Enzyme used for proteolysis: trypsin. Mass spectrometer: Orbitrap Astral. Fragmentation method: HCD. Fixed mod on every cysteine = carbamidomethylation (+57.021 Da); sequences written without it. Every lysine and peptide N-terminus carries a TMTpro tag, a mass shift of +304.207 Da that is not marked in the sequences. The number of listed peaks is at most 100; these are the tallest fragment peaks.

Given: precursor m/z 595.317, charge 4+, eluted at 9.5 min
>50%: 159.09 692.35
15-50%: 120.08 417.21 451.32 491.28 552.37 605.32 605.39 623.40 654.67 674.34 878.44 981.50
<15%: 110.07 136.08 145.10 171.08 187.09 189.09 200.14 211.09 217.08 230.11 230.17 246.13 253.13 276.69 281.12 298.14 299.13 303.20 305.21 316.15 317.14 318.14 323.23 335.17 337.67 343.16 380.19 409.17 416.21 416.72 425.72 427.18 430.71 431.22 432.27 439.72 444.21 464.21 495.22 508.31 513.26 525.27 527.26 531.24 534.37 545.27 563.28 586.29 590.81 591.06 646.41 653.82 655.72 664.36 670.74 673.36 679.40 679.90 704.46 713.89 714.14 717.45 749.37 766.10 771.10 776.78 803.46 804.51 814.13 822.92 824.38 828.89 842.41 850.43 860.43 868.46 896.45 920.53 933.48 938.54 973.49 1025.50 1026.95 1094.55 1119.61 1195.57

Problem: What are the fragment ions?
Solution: 120.08 = F immonium, 159.09 = W immonium, 171.08 = int ST-H2O, 189.09 = int ST, 217.08 = int DT, 230.11 = int TQ, 276.69 = y2++, 298.14 = int VDT-H2O, 299.13 = int STQ-H2O, 303.20 = y3-H2O++, 305.21 = cleaved tag, 316.15 = int VDT, 317.14 = int STQ, 343.16 = int QVD, 416.21 = int STQV, 444.21 = int TQVD, 451.32 = y1, 464.21 = int FSTQ, 491.28 = b2, 552.37 = y2, 590.81 = precursor-H2O++++, 591.06 = precursor-NH3++++, 605.32 = b3, 605.39 = y3-H2O, 623.40 = y3, 664.36 = a4, 674.34 = b4-H2O, 692.35 = b4, 704.46 = y4-H2O, 850.43 = a5, 860.43 = b5-H2O, 878.44 = b5, 920.53 = y6-H2O, 938.54 = y6, 1025.50 = b6, 1195.57 = b8-H2O

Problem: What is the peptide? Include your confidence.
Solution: GENSWFSTQVDTVATK
Confidence: 0.99